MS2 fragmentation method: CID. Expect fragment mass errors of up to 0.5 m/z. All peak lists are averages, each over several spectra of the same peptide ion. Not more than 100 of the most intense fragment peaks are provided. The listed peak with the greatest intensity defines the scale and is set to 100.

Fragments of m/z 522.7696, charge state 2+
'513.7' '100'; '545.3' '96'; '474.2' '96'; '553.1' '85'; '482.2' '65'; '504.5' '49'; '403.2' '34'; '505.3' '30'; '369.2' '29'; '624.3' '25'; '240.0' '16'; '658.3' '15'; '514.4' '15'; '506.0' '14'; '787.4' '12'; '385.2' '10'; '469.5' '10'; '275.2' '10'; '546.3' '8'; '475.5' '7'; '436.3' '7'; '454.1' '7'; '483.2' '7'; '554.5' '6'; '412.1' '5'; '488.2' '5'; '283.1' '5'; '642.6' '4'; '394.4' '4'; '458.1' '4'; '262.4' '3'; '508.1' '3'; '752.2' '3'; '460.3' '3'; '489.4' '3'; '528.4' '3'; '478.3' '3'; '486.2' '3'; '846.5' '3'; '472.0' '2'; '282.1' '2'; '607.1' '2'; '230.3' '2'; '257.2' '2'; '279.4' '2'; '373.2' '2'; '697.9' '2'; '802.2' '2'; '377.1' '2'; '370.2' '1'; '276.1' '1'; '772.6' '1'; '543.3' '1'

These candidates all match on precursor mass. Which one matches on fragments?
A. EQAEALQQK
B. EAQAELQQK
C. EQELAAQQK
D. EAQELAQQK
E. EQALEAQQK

Pick C, EQELAAQQK. Matched b and y fragment ions: 6 for A, 4 for B, 9 for C, 5 for D and 7 for E.

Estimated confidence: firm
Peak assignments: 240.0 b2-H2O | 257.2 y2-H2O | 275.2 y2 | 369.2 b3-H2O | 385.2 y3-H2O | 403.2 y3 | 474.2 y4 | 482.2 b4-H2O | 513.7 p-H2O(2+) | 545.3 y5 | 546.3 y5 isotope | 624.3 b6-H2O | 658.3 y6 | 787.4 y7